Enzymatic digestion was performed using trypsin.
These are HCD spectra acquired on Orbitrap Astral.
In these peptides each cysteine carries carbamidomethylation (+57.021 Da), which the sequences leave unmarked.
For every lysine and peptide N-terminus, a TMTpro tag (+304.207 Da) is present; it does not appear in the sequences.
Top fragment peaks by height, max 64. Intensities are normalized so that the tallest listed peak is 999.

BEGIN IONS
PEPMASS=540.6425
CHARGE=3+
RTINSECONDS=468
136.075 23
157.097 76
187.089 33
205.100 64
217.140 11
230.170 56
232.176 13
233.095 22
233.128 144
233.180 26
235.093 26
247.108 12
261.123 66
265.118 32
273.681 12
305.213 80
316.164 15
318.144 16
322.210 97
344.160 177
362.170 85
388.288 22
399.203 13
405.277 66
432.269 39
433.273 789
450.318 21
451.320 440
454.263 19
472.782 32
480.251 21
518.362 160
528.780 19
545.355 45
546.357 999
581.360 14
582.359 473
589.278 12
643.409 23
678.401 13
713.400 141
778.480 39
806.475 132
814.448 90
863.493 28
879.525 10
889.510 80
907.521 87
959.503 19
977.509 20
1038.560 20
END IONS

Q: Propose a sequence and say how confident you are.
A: QIPYTMMK
Assignment confidence: 99%

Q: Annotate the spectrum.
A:
y1: 451.320
y2: 582.359
y3: 713.400
y4: 814.448
y5: 977.509
b1: 433.273
b2: 546.357
b3: 643.409
b4: 806.475
b5: 907.521
b6: 1038.560
y5-H2O: 959.503
y5-H2O^2+: 480.251
y6-H2O^2+: 528.780
b5-H2O: 889.510
a1: 405.277
a2: 518.362
a4: 778.480
a5: 879.525
internal TM-CO: 205.100
internal TM: 233.095
internal PY-CO: 233.128
internal YT-H2O: 247.108
internal PY: 261.123
internal YT: 265.118
internal PYT-H2O: 344.160
internal PYT: 362.170
Y immonium: 136.075
tag ion: 305.213

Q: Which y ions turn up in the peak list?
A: y1, y2, y3, y4 and y5.

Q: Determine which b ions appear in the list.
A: b1, b2, b3, b4, b5 and b6.

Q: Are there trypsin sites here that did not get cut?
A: Zero.

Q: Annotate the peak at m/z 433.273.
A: The ion b1 gives the peak at m/z 433.273; it corresponds to the first residue (Q), charge 1+.